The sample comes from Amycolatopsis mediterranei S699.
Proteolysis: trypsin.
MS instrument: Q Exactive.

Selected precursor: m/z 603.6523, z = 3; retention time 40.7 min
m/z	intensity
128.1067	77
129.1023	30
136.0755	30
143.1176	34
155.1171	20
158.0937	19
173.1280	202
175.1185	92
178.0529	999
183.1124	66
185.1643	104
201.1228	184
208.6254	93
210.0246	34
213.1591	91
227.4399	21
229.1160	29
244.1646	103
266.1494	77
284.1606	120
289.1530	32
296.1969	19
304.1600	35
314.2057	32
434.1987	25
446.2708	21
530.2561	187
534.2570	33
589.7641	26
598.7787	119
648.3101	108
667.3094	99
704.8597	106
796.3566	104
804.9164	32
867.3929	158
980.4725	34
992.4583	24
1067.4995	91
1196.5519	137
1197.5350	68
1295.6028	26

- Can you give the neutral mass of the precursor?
  1807.935 Da. Working: subtract the proton mass 1.00728 from the m/z, then multiply by 3.

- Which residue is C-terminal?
  Residue: arginine (R).

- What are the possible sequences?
  * VTTVLVESLAEHPEER: 0.99

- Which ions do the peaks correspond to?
  158.0937 y1-NH3 | 173.1280 a2 | 175.1185 y1 | 183.1124 b2-H2O | 185.1643 int VL-CO | 201.1228 b2 | 213.1591 int VL | 229.1160 int VE | 284.1606 b3-H2O | 296.1969 int TVL-H2O | 304.1600 y2 | 314.2057 int TVL | 434.1987 y7(2+) | 530.2561 y4 | 534.2570 y9(2+) | 598.7787 y10(2+) | 648.3101 y11(2+) | 667.3094 y5 | 704.8597 y12(2+) | 796.3566 y6 | 804.9164 y14(2+) | 867.3929 y7 | 980.4725 y8 | 1067.4995 y9 | 1196.5519 y10 | 1295.6028 y11

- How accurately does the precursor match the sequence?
  Referenced to the computed m/z of 603.6511, the error is +1.9 ppm.

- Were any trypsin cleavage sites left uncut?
  None were missed.

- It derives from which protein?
  Heat-inducible transcription repressor HrcA (hrcA, A0A9R0P318), residues 216 to 231.

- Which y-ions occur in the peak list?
  y1, y2, y4, y5, y6, y7, y8, y9, y10, y11, y12 and y14.